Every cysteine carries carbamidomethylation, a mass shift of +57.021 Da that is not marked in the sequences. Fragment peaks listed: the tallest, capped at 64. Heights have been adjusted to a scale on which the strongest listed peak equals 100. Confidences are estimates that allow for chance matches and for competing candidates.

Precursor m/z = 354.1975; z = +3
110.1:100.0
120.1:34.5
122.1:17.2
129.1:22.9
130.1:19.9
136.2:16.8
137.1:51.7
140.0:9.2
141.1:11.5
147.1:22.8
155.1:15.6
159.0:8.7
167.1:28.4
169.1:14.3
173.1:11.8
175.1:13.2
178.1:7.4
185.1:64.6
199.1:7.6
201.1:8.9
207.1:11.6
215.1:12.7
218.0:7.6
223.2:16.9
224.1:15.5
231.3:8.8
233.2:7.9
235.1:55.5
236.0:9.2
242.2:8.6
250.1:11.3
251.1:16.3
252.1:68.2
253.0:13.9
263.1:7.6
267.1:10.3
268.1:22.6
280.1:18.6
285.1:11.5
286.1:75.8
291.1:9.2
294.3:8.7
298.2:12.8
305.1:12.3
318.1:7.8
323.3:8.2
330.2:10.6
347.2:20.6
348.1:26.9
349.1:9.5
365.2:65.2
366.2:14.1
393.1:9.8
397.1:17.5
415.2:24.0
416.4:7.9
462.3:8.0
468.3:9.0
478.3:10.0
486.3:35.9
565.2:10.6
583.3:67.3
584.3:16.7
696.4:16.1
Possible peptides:
* INHLPAETR(+10) | 99%
Theoretical neutral mass: 1059.5701 Da; Mass error: +0.6 ppm; Bonds covered: 6 of 8; Taxon: Homo sapiens; Residues whose order the peaks leave open: I1-H3
Fragment ions: 110.1 imm. H, 167.1 y1-H2O, 185.1 y1, 268.1 y2-H2O, 286.1 y2, 347.2 b3-H2O, 365.2 b3, 366.2 b3 isotope, 415.2 y3, 416.4 y3 isotope, 478.3 b4, 486.3 y4, 583.3 y5, 584.3 y5 isotope, 696.4 y6

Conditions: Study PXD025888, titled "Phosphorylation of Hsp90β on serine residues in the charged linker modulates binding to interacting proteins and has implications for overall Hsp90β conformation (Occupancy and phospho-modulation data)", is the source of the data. The material is from Homo sapiens. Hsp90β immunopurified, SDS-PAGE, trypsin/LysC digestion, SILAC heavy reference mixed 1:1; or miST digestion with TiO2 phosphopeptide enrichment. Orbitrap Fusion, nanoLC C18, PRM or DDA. Mass spectrometer used: Orbitrap Fusion. Fragment m/z values are accurate only to about 0.5.